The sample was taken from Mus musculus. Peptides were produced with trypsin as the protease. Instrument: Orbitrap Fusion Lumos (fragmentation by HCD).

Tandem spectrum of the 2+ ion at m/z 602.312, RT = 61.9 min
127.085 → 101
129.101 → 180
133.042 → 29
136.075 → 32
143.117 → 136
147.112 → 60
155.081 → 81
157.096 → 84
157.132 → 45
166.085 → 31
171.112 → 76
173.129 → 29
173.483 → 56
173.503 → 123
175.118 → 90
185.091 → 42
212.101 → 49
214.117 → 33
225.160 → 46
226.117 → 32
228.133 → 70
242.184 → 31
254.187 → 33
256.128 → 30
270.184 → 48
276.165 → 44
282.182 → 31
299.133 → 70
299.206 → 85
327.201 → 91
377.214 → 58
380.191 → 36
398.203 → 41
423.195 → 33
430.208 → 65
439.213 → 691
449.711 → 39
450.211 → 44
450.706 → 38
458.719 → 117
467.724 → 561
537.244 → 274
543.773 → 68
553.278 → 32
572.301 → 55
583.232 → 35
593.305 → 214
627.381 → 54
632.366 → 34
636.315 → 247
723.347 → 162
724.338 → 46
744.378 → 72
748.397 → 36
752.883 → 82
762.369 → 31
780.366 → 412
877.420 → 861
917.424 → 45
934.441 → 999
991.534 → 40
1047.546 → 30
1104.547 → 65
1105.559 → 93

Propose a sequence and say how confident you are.
VGIGPGSVC(+57.02)TTR
Est. probability: 99%
Not ruled out: none close

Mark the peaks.
y1	175.118
y2	276.165
y3	377.214
y4	537.244
y5	636.315
y6	723.347
y7	780.366
y8	877.420
y8²⁺	439.213
y9	934.441
y9²⁺	467.724
y11	1104.547
b2	157.096
b3	270.184
b4	327.201
y8-H2O²⁺	430.208
y9-NH3	917.424
y9-H2O²⁺	458.719
y11-H2O²⁺	543.773
a2	129.101
a3	242.184
a4	299.206
precursor-H2O²⁺	593.305
internal GP-CO	127.085
internal GI-CO	143.117
internal GP	155.081
internal GI	171.112
internal GPG	212.101
internal GIG	228.133
internal GPGS	299.133
immonium C(cam)	133.042

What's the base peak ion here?
m/z: 934.441 | Ion: y9 | Description: the last 9 residues (GPGSVCTTR), charge 1+

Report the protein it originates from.
GMP reductase 2 (Gmpr2, Q99L27), residues 178 to 189.

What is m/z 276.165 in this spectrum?
Ion y2 is the peak at m/z 276.165: the last 2 residues (TR), charge 1+.